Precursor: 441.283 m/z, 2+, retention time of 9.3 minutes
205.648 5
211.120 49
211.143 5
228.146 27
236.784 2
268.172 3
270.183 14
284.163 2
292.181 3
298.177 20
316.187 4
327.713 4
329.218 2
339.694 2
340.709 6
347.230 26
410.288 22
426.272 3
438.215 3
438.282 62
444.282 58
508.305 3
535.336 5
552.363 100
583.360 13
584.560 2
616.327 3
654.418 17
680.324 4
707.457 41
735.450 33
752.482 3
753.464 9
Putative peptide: ARPLPK[Lactyl]K - moderate
Precursor neutral mass: 880.551 Da
Peak labels:
b4: 438.28
y3: 444.28
b2-17: 211.12
a6: 707.46
b6: 735.45
b2: 228.15
y2: 347.23
a4: 410.29
int PK[Lactyl]: 298.18
y5: 654.42
int PK[Lactyl]-28: 270.18
b5: 535.34
int PL: 211.14
y5^2: 327.71
y3-18: 426.27
b5^2: 268.17
y2-18: 329.22

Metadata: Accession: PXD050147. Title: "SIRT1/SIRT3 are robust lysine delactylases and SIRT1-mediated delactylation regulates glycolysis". The sample was sourced from Homo sapiens. Sample details: strain: HepG2; material: cells; health: hepatoblastoma; genotype: SIRT1 knockout; extract: lysine lactylation peptide enrichment (pan anti-Kla). Proteolysis was carried out with trypsin. Instrument and fragmentation method: Q Exactive HF, HCD.